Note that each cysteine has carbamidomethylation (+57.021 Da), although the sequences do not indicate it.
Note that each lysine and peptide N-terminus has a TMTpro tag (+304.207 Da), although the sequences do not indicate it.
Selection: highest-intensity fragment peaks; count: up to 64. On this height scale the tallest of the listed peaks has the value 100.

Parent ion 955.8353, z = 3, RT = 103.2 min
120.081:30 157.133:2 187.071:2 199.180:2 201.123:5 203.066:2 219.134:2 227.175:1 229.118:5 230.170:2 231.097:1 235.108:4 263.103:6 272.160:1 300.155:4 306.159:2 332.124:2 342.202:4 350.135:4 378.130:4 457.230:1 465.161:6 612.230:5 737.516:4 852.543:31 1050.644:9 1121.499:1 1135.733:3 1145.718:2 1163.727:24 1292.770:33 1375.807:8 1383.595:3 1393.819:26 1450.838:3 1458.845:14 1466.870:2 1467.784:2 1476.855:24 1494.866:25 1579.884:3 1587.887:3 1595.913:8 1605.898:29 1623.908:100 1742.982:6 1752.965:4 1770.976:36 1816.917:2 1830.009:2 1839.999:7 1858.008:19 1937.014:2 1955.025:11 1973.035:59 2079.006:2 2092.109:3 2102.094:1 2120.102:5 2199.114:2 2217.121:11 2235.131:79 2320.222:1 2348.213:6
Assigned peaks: F immonium 120.081 | DA internal 187.071 | LL-CO internal 199.180 | y2-H2O 201.123 | SD internal 203.066 | y2 219.134 | LL internal 227.175 | DL internal 229.118 | ET internal 231.097 | FS internal 235.108 | DF internal 263.103 | y3-H2O 272.160 | LDA internal 300.155 | FSD-H2O internal 332.124 | DLL internal 342.202 | FSD internal 350.135 | DFD internal 378.130 | DLLD internal 457.230 | SDFD internal 465.161 | b1 737.516 | b2 852.543 | b4 1050.644 | a5 1135.733 | b5-H2O 1145.718 | b5 1163.727 | b6 1292.770 | b7-H2O 1375.807 | b7 1393.819 | a8 1466.870 | b8-H2O 1476.855 | b8 1494.866 | a9 1595.913 | b9-H2O 1605.898 | b9 1623.908 | a10 1742.982 | b10-H2O 1752.965 | b10 1770.976 | a11 1830.009 | b11-H2O 1839.999 | b11 1858.008 | b12-H2O 1955.025 | b12 1973.035 | a13 2092.109 | b13-H2O 2102.094 | b13 2120.102 | b14-H2O 2217.121 | b14 2235.131 | a15 2320.222 | b15 2348.213
Peptide: KDPTIETTEFSDFDLLDALS, near certain
PTMs: only the fixed ones; Elemental formula: C116[13C]14H203N23[15N]4O44; Precursor neutral mass: 2864.484 Da; Order not fixed by the main ion series: P3-T4, L16-A18, L19-S20

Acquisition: organism=Rattus norvegicus. Sample details: material: hippocampus; time: young adult (8 weeks old at start); tmt mix: ethanol gavage and water gavage rats; fraction: 20. Enzyme: trypsin. The peptides were measured on Q Exactive HF.